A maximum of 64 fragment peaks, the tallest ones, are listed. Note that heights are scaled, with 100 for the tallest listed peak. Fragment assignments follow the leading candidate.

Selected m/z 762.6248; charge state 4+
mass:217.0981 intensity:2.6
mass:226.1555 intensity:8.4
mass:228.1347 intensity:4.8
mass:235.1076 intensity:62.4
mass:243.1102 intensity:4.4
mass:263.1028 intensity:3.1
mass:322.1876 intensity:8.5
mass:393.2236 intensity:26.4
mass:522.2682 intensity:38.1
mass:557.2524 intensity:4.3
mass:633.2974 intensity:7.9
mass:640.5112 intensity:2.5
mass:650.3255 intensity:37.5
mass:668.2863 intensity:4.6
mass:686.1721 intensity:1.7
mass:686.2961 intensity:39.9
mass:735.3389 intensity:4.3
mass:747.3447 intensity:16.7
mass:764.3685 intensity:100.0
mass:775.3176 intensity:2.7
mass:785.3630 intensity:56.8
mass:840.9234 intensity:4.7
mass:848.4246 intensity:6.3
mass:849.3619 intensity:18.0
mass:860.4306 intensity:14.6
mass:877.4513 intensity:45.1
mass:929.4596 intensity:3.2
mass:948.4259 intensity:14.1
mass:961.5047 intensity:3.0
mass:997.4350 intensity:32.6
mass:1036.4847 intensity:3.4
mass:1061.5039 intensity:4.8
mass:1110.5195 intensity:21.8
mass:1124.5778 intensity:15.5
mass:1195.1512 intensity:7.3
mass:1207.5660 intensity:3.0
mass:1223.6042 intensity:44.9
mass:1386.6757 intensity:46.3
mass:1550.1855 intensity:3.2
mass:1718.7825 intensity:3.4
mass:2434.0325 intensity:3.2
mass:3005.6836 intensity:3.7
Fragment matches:
322.1876 → y2 +FR
393.2236 → y3 +A
522.2682 → y4 +E
650.3255 → y5 +Q
764.3685 → y6 +N
877.4513 → y7 +L
263.1028 → b2 +DF
997.4350 → b9
1110.5195 → b10 +I
1223.6042 → b11 +I
1386.6757 → b12 +Y
1036.4847 → b18++
633.2974 → y5-NH3
747.3447 → y6-NH3
860.4306 → y7-NH3
848.4246 → b15-NH3++
235.1076 → a2
226.1555 → internal PK
228.1347 → internal LN
243.1102 → internal NQ
557.2524 → internal PKTDD
686.2961 → internal PKTDDE
Peptide call: DFPVNHSEAIIYPKTDDEVLNQEAFR, 90%
Chemical formula: C136H203N35O45
Theoretical neutral mass: 3046.4672 Da
Explained intensity: 78%
Bond coverage: 12 of 25
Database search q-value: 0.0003
Precursor neutral mass: 3046.470 Da

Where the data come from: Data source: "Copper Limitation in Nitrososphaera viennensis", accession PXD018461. Sample source (organism): Nitrososphaera viennensis EN76. Recorded for this sample: strain: EN76; material: cells; treatment: copper limitation (TETA chelator); time: 13 days; extract: TRIzol protein extract. Digestion enzyme: trypsin. Instrument of acquisition: Q Exactive Plus. Where isotope peaks gave a fragment's charge, it was converted to its singly charged m/z.